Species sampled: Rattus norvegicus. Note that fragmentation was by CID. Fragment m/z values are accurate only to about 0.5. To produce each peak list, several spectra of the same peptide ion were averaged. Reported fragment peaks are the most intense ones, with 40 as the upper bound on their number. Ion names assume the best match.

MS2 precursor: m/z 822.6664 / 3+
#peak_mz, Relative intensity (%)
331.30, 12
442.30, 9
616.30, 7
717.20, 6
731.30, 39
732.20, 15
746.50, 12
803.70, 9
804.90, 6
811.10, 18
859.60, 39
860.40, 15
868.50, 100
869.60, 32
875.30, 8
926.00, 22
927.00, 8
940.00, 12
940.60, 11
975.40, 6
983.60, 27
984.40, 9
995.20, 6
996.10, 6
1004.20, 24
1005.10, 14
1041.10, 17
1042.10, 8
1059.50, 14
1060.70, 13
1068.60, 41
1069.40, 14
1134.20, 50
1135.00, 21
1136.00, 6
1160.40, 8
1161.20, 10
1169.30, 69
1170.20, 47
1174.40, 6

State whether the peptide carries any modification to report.
Yes. Present: carbamidomethylation on C11.

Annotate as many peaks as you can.
y3 (331.30); y4-NH3 (442.30); b6 (616.30); b7 (731.30); b7 M+1 (732.20); b13++ (746.50); y13++ (803.70); b14++ (811.10); y14-H2O++ (859.60); y14++ (868.50); b15++ (875.30); y15++ (926.00); b16++ (940.00); y8 (975.40); y16++ (983.60); y17++ (1041.10); b18-H2O++ (1059.50); b18++ (1068.60); y19++ (1134.20); b20++ or y20-H2O++ (1160.40); y20++ (1169.30)

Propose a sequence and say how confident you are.
- KAGEDDDEREC(cam)GEEEEEQPSK (99%)

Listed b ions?
b6, b7, b13, b14, b15, b16 and b18.

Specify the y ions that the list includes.
y3, y8, y13, y14, y15, y16, y17, y19 and y20.

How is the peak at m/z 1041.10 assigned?
The signal at m/z 1041.10 is annotated y17++: the last 17 residues (DDDERECGEEEEEQPSK), charge 2+.